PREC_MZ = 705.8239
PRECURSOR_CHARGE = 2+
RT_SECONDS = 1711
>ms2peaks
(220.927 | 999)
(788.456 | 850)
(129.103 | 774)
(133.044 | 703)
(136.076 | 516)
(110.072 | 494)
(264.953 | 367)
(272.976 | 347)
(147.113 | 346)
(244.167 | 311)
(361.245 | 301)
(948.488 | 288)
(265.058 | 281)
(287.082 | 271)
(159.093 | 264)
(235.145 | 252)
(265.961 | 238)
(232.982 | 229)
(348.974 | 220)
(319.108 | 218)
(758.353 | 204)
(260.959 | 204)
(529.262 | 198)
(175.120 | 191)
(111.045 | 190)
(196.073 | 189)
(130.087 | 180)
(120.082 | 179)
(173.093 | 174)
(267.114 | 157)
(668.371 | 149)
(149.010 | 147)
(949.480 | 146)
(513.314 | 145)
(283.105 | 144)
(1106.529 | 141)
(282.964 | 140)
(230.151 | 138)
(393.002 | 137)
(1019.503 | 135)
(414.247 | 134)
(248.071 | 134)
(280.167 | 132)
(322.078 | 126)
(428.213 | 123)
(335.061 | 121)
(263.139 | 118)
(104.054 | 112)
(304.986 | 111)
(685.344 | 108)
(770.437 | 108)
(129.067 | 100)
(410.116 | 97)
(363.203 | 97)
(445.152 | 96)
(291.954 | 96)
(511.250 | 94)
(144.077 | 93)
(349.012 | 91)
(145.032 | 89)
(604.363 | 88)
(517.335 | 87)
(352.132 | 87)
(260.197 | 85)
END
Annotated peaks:
147.113 → y1+
260.197 → y2+
361.245 → y3+
517.335 → y5+
604.363 → y6+
788.456 → y8+
948.488 → y9+
1019.503 → y10+
1106.529 → y11+
129.103 → y1-H2O+
130.087 → y1-NH3+
770.437 → y8-H2O+
287.082 → b3-H2O+
445.152 → b5-H2O+
319.108 → internal C(+57.02)SA
428.213 → internal PSSGV
529.262 → internal PSSGVT
133.044 → immonium C(cam)
Possible identities: {"GSC(+57.02)SAC(+57.02)PSSGVTLK": "99%"}
Modifications: carbamidomethylation on C3 and carbamidomethylation on C6; Formula: C55H95N17O22S2; Monoisotopic mass: 1409.6279 Da; Error: +3.8 ppm; Explained intensity: 35%; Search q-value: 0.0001; Protein match: Nitrogen fixation protein NifU (nifU, Q1Q2D7); Protein's organism: Kuenenia stuttgartiensis; Residues the ladder does not order: G1-C3, P7-S8, G10-V11

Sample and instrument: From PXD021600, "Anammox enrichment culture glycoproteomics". Species listed for the study: Candidatus Kuenenia stuttgartensis and Candidatus Brocadia sapporoensis. Conditions of this sample: material: enrichment culture biomass. The digesting enzyme was trypsin. Which instrument and fragmentation? Q Exactive and HCD.